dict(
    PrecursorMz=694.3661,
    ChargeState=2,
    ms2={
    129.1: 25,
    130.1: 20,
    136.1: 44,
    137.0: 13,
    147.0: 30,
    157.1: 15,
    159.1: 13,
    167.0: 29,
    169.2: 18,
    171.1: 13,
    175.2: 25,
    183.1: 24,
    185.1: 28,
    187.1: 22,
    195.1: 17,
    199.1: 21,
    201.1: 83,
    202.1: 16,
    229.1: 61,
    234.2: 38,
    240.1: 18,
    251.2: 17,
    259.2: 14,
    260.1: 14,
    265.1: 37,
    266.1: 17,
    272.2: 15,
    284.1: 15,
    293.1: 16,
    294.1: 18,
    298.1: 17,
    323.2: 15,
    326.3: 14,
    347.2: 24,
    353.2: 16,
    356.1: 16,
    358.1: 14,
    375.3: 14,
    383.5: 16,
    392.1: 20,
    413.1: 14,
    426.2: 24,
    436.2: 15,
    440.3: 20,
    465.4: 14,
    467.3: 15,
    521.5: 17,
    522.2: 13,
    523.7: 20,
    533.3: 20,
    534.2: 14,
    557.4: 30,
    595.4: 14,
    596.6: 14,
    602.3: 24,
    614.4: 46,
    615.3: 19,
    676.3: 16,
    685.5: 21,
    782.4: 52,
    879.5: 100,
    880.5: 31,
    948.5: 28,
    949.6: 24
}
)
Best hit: DLLPS(+79.97)PAGPILSK (very high, 99%)
Modified residues: phosphorylation on S5
Precursor error: +1.2 ppm
Share of listed intensity explained: 30%
Bond coverage: 8 of 12
Observed mass: 1386.718 Da
Order taken from the database: D1-L2, L3-S5, P9-I10
Explained peaks:
a2 201.1
b2 229.1
y8 782.4
y6 614.4
y2 234.2
y5 557.4
y1 147.0
y10-H3PO4 948.5
y1-H2O 129.1
y3 347.2
y7 685.5
y6 isotope 615.3

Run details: Species: Mus musculus. MS instrument: Orbitrap Fusion Lumos. Fragment m/z values are accurate only to about 0.5.